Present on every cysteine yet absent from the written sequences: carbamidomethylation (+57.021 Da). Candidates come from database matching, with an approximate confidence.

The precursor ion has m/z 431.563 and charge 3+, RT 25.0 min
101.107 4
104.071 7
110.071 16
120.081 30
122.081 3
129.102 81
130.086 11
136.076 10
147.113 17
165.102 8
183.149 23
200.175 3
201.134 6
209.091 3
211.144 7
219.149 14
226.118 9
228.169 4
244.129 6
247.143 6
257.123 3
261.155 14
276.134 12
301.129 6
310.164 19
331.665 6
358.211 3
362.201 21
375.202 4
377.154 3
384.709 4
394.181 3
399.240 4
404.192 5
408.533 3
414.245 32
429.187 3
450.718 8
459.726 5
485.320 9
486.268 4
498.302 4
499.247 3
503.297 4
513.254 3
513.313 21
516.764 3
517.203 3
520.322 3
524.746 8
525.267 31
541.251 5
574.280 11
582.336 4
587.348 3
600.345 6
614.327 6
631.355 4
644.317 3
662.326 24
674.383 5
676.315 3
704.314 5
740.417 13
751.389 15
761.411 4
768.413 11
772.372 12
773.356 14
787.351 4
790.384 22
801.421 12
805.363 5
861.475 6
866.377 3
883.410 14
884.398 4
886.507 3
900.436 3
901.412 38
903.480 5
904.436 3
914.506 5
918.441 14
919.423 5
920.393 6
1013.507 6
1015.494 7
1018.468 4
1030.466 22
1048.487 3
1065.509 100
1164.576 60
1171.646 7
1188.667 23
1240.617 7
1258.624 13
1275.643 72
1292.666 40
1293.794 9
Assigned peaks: 147.113: y1, 261.155: y2, 362.201: y3, 525.267: y4, 662.326: y5, 331.665: y5++, 790.384: y6, 918.441: y7, 459.726: y7++, 1065.509: y8, 1164.576: y9, 228.169: b2, 503.297: b4, 631.355: b5, 768.413: b6, 384.709: b6++, 516.764: b8++, 129.102: y1-H2O, 130.086: y1-NH3, 244.129: y2-NH3, 644.317: y5-H2O, 772.372: y6-H2O, 773.356: y6-NH3, 900.436: y7-H2O, 901.412: y7-NH3, 450.718: y7-H2O++, 1048.487: y8-NH3, 524.746: y8-NH3++, 574.280: y9-NH3++, 211.144: b2-NH3, 358.211: b3-NH3, 486.268: b4-NH3, 614.327: b5-NH3, 751.389: b6-NH3, 1015.494: b8-NH3, 101.107: a1, 200.175: a2, 740.417: a6, 1292.666: parent, 219.149: internal VF-CO, 247.143: internal VF, 257.123: internal QQ, 276.134: internal FQ, 301.129: internal HY, 375.202: internal VFQ, 394.181: internal QQH, 404.192: internal FQQ, 429.187: internal QHY, 541.251: internal FQQH, 110.071: imm. H, 120.081: imm. F, 136.076: imm. Y
Peptide: KVFQQHYTNK 0.99
Modified residues: none
Formula: C59H89N17O16
Intensity explained: 64%
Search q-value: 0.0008
Source protein: Mitotic checkpoint serine/threonine-protein kinase BUB1 (BUB1, O43683)
Location: 1056-1065
Taxon: Homo sapiens
Precursor neutral mass: 1291.667 Da
Order not shown by the fragments: none

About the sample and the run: Sample: Homo sapiens. Recorded for this sample: strain: Jurkat; material: cells; health: T-cell acute lymphoblastic leukemia; treatment: lysis with sodium deoxycholate; dose: 0.25% (w/v); extract: HLA class I immunoprecipitation (W6/32); fraction: pooled odd fractions. No enzymatic digestion preceded the measurement of these peptides. Instrument = Orbitrap Fusion Lumos.